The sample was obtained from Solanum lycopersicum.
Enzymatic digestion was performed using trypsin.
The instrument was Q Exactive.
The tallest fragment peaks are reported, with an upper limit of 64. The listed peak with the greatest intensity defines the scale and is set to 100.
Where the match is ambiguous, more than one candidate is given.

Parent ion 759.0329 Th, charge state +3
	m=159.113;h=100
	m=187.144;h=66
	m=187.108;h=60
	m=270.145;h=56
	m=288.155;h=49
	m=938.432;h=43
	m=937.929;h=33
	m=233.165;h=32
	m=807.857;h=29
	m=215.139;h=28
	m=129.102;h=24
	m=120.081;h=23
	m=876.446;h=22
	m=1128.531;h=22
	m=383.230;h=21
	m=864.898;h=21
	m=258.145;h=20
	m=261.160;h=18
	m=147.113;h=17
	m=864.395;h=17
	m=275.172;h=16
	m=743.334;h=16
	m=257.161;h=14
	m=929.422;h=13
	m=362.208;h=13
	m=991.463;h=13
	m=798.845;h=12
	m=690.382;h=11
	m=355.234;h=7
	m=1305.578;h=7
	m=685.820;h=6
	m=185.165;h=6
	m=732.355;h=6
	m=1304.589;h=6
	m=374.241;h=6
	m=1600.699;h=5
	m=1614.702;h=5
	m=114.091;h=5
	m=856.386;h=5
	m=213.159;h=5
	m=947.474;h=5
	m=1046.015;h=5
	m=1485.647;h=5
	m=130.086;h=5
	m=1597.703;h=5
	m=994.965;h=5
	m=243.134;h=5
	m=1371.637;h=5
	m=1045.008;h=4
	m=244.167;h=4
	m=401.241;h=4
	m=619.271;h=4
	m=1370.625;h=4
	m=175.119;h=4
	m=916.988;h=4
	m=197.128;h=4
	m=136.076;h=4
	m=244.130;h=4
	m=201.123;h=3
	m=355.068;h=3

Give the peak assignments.
  147.113 y1 +K
  275.172 y2 +Q
  374.241 y3 +V
  690.382 y6 +TTN
  876.446 y8 +GE
  991.463 y9 +D
  1128.531 y10 +H
  1370.625 y12 +NQ
  685.820 y12(2+)
  1485.647 y13 +D
  743.334 y13(2+)
  1614.702 y14 +E
  807.857 y14(2+)
  864.395 y15(2+) +I
  937.929 y16(2+) +F
  1045.008 y18(2+) +TI
  187.108 b2 +SV
  288.155 b3 +T
  401.241 b4 +I
  129.102 y1-H2O
  130.086 y1-NH3
  257.161 y2-H2O
  258.145 y2-NH3
  798.845 y14-H2O(2+)
  929.422 y16-NH3(2+)
  270.145 b3-H2O
  383.230 b4-H2O
  159.113 a2
  187.144 internal TI-CO
  197.128 internal TI-H2O
  201.123 internal VT
  215.139 internal TI
  233.165 internal IF-CO
  243.134 internal IE
  261.160 internal IF
  362.208 internal TIF
  120.081 imm. F
  864.898 y15(2+) isotope
  938.432 y16(2+) isotope
  1371.637 y12 isotope

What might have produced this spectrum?
SVTIFIEDNQHDGETTNVQK
How sure: secure
Lower-ranked matches: -

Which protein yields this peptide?
PITH domain-containing protein (LOC101263466, A0A3Q7F6X3), residues 135 to 154.

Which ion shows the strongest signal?
The m/z 159.113 peak is a2, meaning the first 2 residues (SV), charge 1+, minus CO.

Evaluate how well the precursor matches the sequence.
theoretical_mz=759.0327; error=+0.2 ppm.

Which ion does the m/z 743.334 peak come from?
m/z 743.334 = y13(2+); the last 13 residues (DNQHDGETTNVQK), charge 2+.